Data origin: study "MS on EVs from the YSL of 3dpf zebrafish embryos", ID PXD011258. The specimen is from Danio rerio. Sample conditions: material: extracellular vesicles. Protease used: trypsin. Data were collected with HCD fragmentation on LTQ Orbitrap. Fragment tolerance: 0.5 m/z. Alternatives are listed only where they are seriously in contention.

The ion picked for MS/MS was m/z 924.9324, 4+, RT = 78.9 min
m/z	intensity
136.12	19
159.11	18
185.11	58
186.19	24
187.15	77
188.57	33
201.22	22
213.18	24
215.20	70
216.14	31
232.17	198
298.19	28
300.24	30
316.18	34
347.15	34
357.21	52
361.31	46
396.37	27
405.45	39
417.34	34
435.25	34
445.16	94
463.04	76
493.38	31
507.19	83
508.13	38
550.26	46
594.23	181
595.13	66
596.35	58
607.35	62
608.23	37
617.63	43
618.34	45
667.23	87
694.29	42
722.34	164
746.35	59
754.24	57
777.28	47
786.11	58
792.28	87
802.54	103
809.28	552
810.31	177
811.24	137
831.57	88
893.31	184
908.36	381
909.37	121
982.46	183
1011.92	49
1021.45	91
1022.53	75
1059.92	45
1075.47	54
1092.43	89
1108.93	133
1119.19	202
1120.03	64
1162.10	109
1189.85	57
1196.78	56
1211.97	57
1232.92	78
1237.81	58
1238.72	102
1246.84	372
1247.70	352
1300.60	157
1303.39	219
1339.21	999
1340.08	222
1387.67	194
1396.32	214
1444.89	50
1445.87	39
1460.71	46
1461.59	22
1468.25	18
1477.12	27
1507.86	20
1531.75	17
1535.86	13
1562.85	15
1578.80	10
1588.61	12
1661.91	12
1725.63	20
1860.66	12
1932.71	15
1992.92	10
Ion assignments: y2 = 232.17; y4 = 507.19; y5 = 594.23; y6 = 722.34; y7 = 809.28; y8 = 908.36; y9 = 1021.45; y10 = 1092.43; b7 = 746.35; b22++ = 1246.84; b22+++ = 831.57; b23++ = 1303.39; b26++ = 1444.89; y7-NH3 = 792.28; y10-NH3 = 1075.47; b3-H2O = 357.21; b4-NH3 = 445.16; a2 = 187.15; y20++ or b19++ = 1119.19; imm. Y = 136.12; y4 M+1 = 508.13; y5 M+1 = 595.13; y7 M+1 = 810.31; y8 M+1 = 909.37; y9 M+1 = 1022.53
Candidate: ITC[+57.0215]SAGRPFNEVQYTNC[+57.0215]HTPSALAIVSQSC[+57.0215]N[+0.9840]GR
Estimated confidence: 98%
Calculated monoisotopic mass: 3695.6879 Da
Share of listed intensity explained: 41%
Bonds covered: 10 of 32
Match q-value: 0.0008
Organism: Danio rerio
Observed mass: 3695.700 Da
Order taken from the database: I1-R7, P8-A22, C30-N31, G32-R33